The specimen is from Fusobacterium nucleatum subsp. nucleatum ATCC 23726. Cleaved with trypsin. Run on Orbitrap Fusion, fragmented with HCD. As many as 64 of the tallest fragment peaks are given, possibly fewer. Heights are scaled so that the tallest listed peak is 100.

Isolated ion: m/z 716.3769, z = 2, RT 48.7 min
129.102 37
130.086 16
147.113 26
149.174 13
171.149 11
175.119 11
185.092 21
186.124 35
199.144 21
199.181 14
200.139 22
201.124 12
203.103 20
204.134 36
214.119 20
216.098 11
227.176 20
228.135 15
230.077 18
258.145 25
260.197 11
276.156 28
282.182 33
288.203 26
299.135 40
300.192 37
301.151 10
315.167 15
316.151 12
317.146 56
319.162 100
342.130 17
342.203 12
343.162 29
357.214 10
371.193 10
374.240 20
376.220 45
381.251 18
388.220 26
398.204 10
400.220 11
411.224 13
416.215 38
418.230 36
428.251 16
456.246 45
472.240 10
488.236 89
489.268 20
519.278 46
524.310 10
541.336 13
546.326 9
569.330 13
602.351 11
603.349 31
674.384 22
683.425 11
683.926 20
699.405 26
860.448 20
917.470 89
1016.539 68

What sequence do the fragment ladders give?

Precursor record: m/z 716.3769 | charge 2+ | neutral mass 1430.739 Da.

The y ladder begins at 19.018 (water plus a proton) and is read from the C-terminus:
y1 147.113: +128.095 = K
y3 376.220: +229.107 = maybe Q + T; order not shown
y5 546.326: +170.106 = maybe A + V, or G + L/I; order not shown
y6 603.349: +57.023 = G
y7 674.384: +71.035 = A
y 860.448: +186.064 = maybe W, or A + D, or E + G; order not shown
y 917.470: +57.022 = G
y 1016.539: +99.069 = V
Step from the final y ion to the whole peptide (MH+): 415.21 = residues left unassigned

The b ladder begins at 1.007 (a proton) and is read from the N-terminus:
b2 203.103: +202.096 = maybe A + M, or T + T; order not shown
b3 317.146: +114.043 = N
b4 416.215: +99.069 = V

Reading, N- to C-terminus: <202.096>NVVG<186.064>AG<170.106><229.107>K (unresolved stretches are given as masses).

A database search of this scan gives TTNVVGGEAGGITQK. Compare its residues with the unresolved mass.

202.096: TT, 202.095 by calculation
186.064: GE, 186.064 by calculation
170.106: GI, 170.106 by calculation
229.107: TQ, 229.106 by calculation
Total: 1430.737 Da calculated, 1430.739 Da from the precursor.

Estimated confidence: firm, 99%
Fragment matches: 129.102 [y1-H2O], 130.086 [y1-NH3], 147.113 [y1], 185.092 [b2-H2O], 203.103 [b2], 214.119 [internal-VGG], 228.135 [internal-GGI], 258.145 [y2-NH3], 299.135 [b3-H2O], 315.167 [internal-TNV], 317.146 [b3], 343.162 [internal-VGGE], 376.220 [y3], 388.220 [a4], 398.204 [b4-H2O], 400.220 [internal-GITQ], 416.215 [b4], 546.326 [y5], 603.349 [y6], 674.384 [y7], 860.448 [y9], 917.470 [y10], 1016.539 [y11]